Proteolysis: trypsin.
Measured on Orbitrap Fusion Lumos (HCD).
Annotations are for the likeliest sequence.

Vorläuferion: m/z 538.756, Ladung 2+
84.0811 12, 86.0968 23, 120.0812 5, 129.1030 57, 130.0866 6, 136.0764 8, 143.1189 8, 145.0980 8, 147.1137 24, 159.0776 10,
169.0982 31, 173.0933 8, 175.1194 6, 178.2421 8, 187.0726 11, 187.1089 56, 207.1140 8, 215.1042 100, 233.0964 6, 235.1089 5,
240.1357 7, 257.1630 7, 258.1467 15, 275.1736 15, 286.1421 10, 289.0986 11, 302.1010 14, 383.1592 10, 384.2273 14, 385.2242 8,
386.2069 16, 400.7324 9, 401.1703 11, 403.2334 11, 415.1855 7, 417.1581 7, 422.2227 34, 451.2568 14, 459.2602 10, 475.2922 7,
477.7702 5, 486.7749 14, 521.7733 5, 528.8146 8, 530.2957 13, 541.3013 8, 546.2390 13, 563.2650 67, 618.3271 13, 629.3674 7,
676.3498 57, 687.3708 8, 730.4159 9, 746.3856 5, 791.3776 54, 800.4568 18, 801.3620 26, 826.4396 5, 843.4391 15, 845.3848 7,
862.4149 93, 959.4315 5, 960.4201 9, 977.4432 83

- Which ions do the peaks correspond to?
  y1 +K 147.1137
y2 +Q 275.1736
y3 +Q 403.2334
y4 +C[+57.0215] 563.2650
y5 +I 676.3498
y6 +D 791.3776
y7 +A 862.4149
y8 +D 977.4432
b2 +VD 215.1042
b3 +A 286.1421
b4 +D 401.1703
y1-18 129.1030
y1-17 130.0866
y2-18 257.1630
y3-18 385.2242
y3-17 386.2069
y4-17 546.2390
y7-17 845.3848
y8-18 959.4315
y8-17 960.4201
b4-18 383.1592
a2 187.1089
a3 258.1467
int(DA-28) 159.0776
int(DA) 187.0726
int(C[+57.0215]Q) 289.0986
int(DAD) 302.1010
int(DADI) 415.1855
int(C[+57.0215]QQ) 417.1581
imm K-17 84.0811
imm L/I 86.0968

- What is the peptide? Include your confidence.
  VDADIC[+57.0215]QQK
Match probability: 0.99